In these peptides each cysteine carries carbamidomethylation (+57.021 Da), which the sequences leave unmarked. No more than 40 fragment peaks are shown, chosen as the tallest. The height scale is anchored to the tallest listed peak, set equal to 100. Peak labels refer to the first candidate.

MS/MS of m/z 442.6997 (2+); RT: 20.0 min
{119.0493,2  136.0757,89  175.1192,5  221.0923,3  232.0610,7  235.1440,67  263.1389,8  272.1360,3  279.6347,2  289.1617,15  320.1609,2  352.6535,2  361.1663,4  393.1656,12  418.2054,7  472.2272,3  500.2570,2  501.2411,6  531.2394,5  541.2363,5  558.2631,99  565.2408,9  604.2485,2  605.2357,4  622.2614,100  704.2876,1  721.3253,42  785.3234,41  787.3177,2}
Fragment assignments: immonium Y (136.0757); y1 (175.1192); internal YG (221.0923); a2 (235.1440); b2 (263.1389); y2-NH3 (272.1360); y2 (289.1617); b3 (320.1609); y6-CH4SO^2+ (361.1663); y6^2+ (393.1656); y3 (418.2054); y4-CH4SO (501.2411); y5-CH4SO (558.2631); y4 (565.2408); y5-H2O (604.2485); y5-NH3 (605.2357); y5 (622.2614); y6-CH4SO (721.3253); y6 (785.3234)
Putative peptide: VYGM(ox)ENR (confidence 0.99)
Molecular formula: C36H57N11O13S | Theoretical neutral mass: 883.3858 Da | Taxon: Homo sapiens

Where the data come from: Sampled organism(s): Homo sapiens. Digestion enzyme: trypsin. Which fragmentation method? HCD.